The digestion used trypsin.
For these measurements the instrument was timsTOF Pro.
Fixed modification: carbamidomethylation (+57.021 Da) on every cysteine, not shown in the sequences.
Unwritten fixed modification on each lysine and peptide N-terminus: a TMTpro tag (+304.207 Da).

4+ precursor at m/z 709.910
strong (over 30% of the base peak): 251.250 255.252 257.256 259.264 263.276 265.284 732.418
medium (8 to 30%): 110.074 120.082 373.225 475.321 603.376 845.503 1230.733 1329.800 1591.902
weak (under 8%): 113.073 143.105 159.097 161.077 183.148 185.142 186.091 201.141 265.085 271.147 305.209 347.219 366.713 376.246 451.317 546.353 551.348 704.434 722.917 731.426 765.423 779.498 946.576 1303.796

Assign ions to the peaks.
[(120.082, "imm F"), (376.246, "b1"), (451.317, "y1"), (475.321, "b2"), (551.348, "y4(2+)"), (603.376, "b3"), (722.917, "y7(2+)"), (732.418, "b4"), (845.503, "b5"), (1230.733, "y5"), (1329.800, "y6"), (1591.902, "y8")]

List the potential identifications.
AVQELVGMIFDVESMKK 99%

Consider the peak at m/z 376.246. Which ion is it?
m/z 376.246 is b1: the first residue (A), charge 1+.

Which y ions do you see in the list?
y1, y4, y5, y6, y7 and y8.

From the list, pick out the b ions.
b1, b2, b3, b4 and b5.

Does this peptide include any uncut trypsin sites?
1, on the C-terminal side of K16.